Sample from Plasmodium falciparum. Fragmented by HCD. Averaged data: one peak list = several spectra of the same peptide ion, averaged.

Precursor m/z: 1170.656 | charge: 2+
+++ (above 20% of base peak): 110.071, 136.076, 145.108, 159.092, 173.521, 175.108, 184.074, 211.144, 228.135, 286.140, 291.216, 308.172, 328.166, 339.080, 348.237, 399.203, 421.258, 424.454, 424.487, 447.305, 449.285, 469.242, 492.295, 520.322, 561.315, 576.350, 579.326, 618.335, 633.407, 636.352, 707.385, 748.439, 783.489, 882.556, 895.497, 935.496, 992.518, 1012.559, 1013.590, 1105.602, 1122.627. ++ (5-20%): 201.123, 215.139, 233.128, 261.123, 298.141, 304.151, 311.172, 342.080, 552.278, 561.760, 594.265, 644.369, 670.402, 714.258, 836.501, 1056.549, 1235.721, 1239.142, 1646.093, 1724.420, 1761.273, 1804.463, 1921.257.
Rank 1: [iTRAQ4plex]-YLASGAIDGIINIFDIATGK[iTRAQ4plex] (confidence 0.99)
Mods: an iTRAQ 4-plex tag on the N-terminus and an iTRAQ 4-plex tag on K20
Elemental formula: C102[13C]6H174N24[15N]2O31
Monoisotopic mass: 2339.2980 Da
Matched intensity: 48%
Cleavages seen: 17 of 19
Order taken from the database: I7-D8, N12-I13
Peaks accounted for:
136.076 imm Y
145.108 intact tag
228.135 int IN
286.140 int IDG
291.216 y1
308.172 b1
348.237 y2
421.258 b2
449.285 y3
492.295 b3
520.322 y4
561.315 b4-H2O
579.326 b4
633.407 y5
636.352 b5
707.385 b6
748.439 y6
895.497 y7
935.496 b8
992.518 b9
1105.602 b10
1122.627 y9
1235.721 y10